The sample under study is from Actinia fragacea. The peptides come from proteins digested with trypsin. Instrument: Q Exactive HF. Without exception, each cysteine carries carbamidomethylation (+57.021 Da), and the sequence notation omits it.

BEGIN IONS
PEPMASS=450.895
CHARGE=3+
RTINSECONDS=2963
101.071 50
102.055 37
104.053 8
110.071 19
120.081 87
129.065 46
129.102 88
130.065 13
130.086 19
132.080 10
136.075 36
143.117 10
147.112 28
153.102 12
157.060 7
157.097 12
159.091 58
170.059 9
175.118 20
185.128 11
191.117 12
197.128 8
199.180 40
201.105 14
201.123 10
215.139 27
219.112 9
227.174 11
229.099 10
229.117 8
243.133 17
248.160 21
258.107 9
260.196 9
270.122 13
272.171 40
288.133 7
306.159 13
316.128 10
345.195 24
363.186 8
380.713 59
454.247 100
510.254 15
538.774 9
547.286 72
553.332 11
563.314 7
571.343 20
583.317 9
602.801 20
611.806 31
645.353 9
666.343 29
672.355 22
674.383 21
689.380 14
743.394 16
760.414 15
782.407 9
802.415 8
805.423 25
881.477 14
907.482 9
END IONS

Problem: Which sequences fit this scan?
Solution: GAEWFAGFGRPR (99%)

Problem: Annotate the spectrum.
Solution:
m/z 101.07: a2
m/z 102.06: imm(E)
m/z 120.08: imm(F)
m/z 129.07: b2
m/z 159.09: imm(W)
m/z 175.12: y1
m/z 191.12: internal FA-CO
m/z 219.11: internal FA
m/z 258.11: b3
m/z 272.17: y2
m/z 288.13: internal EW-CO
m/z 316.13: internal EW
m/z 345.20: y6^2+
m/z 380.71: y7^2+
m/z 454.25: y8^2+
m/z 538.77: y9-NH3^2+
m/z 547.29: y9^2+
m/z 602.80: y10-H2O^2+
m/z 611.81: y10^2+
m/z 672.36: y6-NH3
m/z 689.38: y6
m/z 743.39: y7-NH3
m/z 760.41: y7
m/z 907.48: y8

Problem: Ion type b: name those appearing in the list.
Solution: b2 and b3.

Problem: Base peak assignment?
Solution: The peak at m/z 454.247 is y8^2+: the last 8 residues (FAGFGRPR), charge 2+.

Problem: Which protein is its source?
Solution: NADH dehydrogenase [ubiquinone] flavoprotein 1, mitochondrial (LOC116304682, A0A6P8ITQ9, Actinia tenebrosa), residues 269 to 280.

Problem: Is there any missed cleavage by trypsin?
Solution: The peptide contains none.